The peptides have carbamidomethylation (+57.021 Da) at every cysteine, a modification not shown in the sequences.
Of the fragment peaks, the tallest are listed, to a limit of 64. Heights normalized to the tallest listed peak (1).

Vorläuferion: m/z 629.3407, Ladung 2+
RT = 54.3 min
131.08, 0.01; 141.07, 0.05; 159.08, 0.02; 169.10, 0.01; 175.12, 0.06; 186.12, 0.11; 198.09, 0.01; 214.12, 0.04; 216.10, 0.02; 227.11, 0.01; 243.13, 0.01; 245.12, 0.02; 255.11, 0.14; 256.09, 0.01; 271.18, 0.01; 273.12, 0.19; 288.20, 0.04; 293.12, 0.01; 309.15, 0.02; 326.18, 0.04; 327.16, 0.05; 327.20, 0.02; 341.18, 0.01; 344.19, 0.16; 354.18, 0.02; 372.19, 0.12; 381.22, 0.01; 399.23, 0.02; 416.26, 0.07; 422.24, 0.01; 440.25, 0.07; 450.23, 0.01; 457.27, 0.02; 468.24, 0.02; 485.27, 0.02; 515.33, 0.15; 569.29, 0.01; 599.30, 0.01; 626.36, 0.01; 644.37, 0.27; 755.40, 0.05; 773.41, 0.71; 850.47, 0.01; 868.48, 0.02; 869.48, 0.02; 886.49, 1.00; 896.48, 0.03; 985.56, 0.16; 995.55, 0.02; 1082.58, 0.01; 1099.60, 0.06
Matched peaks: 131.08 -> a2, 141.07 -> b2-18, 159.08 -> b2, 175.12 -> y1, 186.12 -> int(NV-28), 198.09 -> int(TN-18), 214.12 -> int(NV), 216.10 -> int(TN), 243.13 -> int(LQ(+0.98)), 245.12 -> a3, 255.11 -> b3-18, 256.09 -> b3-17, 271.18 -> y2-17, 273.12 -> b3, 288.20 -> y2, 327.20 -> int(NVL), 344.19 -> a4, 354.18 -> b4-18, 372.19 -> b4, 399.23 -> y3-17, 416.26 -> y3, 457.27 -> a5, 468.24 -> b5-17, 485.27 -> b5, 515.33 -> y4, 626.36 -> y5-18, 644.37 -> y5, 755.40 -> y6-18, 773.41 -> y6, 868.48 -> y7-18, 869.48 -> y7-17, 886.49 -> y7, 985.56 -> y8, 1082.58 -> y9-17, 1099.60 -> y9
Peptide: GTNVLQ(+0.98)EVQLR (confidence 99%)
Formula: C53H92N16O19; Monoisotopic mass: 1256.6725 Da; Mass error: -4.5 ppm; Matched intensity: 92%; Bond coverage: 9 of 10; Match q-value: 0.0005; Source protein: Cathepsin G (Ctsg, P28293); Location: 155-165; Precursor neutral mass: 1256.667 Da

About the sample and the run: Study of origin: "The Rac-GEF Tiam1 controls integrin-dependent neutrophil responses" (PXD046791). Sample from Mus musculus. Protease used: trypsin. The measurements used Orbitrap Fusion Lumos as the mass spectrometer and HCD for fragmentation.